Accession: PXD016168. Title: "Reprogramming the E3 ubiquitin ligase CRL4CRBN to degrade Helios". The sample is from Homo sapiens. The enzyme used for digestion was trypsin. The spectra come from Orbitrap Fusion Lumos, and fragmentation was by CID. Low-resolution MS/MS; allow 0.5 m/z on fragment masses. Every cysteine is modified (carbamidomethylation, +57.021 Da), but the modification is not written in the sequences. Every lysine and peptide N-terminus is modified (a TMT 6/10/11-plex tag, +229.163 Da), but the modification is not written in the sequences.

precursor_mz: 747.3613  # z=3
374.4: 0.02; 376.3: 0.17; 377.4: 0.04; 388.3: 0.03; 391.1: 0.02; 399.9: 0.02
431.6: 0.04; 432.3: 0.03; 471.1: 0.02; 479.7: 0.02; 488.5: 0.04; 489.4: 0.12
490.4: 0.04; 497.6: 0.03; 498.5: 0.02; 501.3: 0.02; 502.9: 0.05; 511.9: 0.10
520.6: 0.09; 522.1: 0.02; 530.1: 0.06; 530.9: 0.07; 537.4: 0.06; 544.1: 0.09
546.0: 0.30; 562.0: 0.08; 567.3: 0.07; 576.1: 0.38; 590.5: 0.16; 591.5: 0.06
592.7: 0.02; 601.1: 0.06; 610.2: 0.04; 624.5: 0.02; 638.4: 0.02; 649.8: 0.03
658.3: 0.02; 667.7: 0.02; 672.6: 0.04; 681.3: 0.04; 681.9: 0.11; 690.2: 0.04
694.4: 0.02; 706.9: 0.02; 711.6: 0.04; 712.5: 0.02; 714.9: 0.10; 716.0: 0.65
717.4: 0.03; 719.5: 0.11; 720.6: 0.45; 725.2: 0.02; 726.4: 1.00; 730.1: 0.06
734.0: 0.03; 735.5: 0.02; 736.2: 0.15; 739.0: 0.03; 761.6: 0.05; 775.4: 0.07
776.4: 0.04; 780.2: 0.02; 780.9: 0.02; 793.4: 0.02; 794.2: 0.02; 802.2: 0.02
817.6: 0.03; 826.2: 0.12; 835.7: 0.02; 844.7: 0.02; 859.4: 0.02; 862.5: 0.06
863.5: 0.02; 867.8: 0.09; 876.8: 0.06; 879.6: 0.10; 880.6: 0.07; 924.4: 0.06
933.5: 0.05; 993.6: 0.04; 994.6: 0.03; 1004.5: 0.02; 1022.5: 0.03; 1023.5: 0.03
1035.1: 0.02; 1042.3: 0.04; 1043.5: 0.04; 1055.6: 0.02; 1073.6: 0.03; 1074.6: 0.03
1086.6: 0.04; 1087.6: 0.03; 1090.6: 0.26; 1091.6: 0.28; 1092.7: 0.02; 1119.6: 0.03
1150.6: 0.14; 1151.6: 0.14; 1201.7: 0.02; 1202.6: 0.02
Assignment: FM[Oxidation]NHSCQPNCETLK (99%)
PTMs: oxidation on M2
Calculated mass: 2239.0590 Da
Precursor mass error: +1.4 ppm
Explained intensity: 30%
Bonds covered: 9 of 13
From protein: Histone-lysine N-methyltransferase NSD2 (NSD2, O96028)
Protein positions: 1139-1152
Neutral mass: 2239.062 Da
Fragment assignments:
376.3	y1 +K
489.4	y2 +L
590.5	y3 +T
719.5	y4 +E
879.6	y5 +C
993.6	y6 +N
1090.6	y7 +P
546.0	y7++
775.4	b4
1022.5	b6 +SC
511.9	b6++
1150.6	b7 +Q
576.1	b7++
826.2	b11++
490.4	y2 isotope
591.5	y3 isotope
776.4	b4 isotope
880.6	y5 isotope
994.6	y6 isotope